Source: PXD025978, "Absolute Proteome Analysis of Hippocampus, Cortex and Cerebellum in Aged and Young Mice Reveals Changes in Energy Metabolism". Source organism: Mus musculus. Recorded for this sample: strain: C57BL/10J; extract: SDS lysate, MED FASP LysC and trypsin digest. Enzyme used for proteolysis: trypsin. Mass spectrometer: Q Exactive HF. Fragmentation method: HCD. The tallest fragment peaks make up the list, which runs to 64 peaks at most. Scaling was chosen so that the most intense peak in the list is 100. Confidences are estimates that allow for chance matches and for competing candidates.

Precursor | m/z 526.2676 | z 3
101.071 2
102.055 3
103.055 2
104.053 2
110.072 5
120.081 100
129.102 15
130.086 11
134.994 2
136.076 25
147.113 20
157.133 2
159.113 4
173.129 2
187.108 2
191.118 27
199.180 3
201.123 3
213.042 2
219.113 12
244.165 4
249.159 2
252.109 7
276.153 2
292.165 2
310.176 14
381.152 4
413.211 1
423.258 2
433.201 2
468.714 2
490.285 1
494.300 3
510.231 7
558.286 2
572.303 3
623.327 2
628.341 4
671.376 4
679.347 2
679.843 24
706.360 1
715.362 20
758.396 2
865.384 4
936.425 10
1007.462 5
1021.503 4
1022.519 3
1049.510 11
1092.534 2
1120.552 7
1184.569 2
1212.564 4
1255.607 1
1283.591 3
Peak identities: 147.11 (y1), 310.18 (y2), 423.26 (y3), 494.30 (y4), 490.29 (y8²⁺), 628.34 (y10²⁺), 679.84 (y11²⁺), 715.36 (y12²⁺), 219.11 (b2), 129.10 (y1-H2O), 130.09 (y1-NH3), 292.17 (y2-H2O), 706.36 (y12-H2O²⁺), 191.12 (a2), 173.13 (int. TV-CO), 201.12 (int. TV), 102.06 (Imm-E), 120.08 (Imm-F), 136.08 (Imm-Y)
Top candidate: FACFERTVEALYK
Confidence: confident
Modified residues: none
Calculated mass: 1575.7755 Da
Precursor error: +3.4 ppm
Bond coverage: 8 of 12
Source protein: Solute carrier family 25 member 3 (Slc25a3, Q8VEM8)
Residues: 230-242
Organism: Mus musculus
Order taken from the database: F4-E5, R6-E9